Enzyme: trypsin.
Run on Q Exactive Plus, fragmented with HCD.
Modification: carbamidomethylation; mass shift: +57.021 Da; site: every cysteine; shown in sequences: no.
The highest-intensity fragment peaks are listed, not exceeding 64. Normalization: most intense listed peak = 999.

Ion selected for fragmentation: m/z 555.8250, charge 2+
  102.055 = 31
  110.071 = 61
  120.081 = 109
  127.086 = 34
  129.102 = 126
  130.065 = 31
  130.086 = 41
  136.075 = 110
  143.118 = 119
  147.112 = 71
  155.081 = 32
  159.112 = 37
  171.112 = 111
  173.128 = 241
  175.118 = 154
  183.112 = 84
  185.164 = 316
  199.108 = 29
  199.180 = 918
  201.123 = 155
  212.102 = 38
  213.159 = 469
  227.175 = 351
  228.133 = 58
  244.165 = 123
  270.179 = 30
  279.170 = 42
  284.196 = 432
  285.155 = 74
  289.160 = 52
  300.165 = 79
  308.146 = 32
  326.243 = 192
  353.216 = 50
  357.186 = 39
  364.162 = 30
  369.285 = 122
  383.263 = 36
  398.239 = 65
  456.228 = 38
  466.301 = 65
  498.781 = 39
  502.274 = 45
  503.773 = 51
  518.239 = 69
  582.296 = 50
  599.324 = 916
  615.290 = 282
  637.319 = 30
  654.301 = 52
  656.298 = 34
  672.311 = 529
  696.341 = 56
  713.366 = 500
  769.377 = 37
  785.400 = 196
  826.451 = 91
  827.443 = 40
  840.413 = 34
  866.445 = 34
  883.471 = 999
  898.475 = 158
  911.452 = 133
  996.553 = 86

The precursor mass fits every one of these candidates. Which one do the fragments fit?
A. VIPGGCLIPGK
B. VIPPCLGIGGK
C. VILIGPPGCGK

Answer: C, VILIGPPGCGK.

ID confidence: fairly high
Peak annotations:
mz,ion
129.102,y1-H2O
130.086,y1-NH3
147.112,y1
185.164,a2
213.159,b2
308.146,y6²⁺
326.243,b3
364.162,y3
518.239,y5
615.290,y6
672.311,y7
785.400,y8
898.475,y9
Looks chimeric with: LLGLNPNVNR (2+), giving y1 175.118, b2 227.175, b3 284.196, y2 289.160, y4 502.274, y5 599.324, y6 713.366, y7 826.451, y8 883.471, y9 996.553